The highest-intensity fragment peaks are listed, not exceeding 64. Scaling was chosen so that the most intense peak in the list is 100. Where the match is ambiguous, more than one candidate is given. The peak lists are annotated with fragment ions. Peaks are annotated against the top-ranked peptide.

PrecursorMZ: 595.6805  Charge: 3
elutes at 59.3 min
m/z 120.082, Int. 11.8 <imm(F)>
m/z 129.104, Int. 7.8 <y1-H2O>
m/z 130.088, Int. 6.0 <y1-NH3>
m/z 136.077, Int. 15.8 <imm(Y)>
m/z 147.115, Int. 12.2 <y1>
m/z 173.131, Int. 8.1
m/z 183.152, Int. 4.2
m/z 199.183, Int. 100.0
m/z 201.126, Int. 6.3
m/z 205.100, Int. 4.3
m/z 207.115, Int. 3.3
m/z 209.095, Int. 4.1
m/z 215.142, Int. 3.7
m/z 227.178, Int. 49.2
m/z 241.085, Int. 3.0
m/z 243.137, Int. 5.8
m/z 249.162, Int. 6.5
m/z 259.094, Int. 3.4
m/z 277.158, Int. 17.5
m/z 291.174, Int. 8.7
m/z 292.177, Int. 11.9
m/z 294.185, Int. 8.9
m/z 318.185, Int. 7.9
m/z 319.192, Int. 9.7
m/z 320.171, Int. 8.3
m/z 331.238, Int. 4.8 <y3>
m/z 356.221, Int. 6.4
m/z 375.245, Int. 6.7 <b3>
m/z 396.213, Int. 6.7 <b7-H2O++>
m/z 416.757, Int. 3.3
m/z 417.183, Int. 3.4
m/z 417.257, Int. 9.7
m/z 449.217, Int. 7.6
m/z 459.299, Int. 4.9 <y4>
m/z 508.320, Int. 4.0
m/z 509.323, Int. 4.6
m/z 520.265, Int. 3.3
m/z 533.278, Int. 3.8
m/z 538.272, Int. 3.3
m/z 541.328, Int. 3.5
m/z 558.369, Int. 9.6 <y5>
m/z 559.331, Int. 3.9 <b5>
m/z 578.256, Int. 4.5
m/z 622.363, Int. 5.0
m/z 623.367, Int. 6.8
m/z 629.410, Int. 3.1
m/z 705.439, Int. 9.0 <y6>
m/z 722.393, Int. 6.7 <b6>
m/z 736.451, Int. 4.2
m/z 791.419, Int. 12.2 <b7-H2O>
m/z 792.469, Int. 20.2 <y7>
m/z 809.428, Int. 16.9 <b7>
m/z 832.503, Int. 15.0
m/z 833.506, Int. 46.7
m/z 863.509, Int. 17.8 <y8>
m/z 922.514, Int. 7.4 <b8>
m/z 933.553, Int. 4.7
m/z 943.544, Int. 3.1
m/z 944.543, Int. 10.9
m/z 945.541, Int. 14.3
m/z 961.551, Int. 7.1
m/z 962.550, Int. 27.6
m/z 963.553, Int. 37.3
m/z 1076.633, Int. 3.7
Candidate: KFVPSYSIASFVQAIK
Probability correct: 99%
Competing matches: -
Precursor mass error: +18.1 ppm
Matched intensity: 26%
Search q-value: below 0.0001
Measured neutral mass: 1784.020 Da
Probably mixed in: LIEPLNTLFK (2+), giving b2 227.178, y2 294.185, b3 356.221, y4 508.320, y5 622.363, y7 832.503, y8 961.551

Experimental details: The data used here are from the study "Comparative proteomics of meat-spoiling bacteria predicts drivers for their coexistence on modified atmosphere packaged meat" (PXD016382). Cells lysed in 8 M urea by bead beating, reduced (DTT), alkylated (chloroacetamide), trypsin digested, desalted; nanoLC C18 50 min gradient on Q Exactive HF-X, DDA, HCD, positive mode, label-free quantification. Conditions of this sample: material: bacterial cells; medium: meat simulation medium; time: exponential growth phase. Digestion was done with trypsin. Instrument and fragmentation method: Q Exactive HF-X, HCD.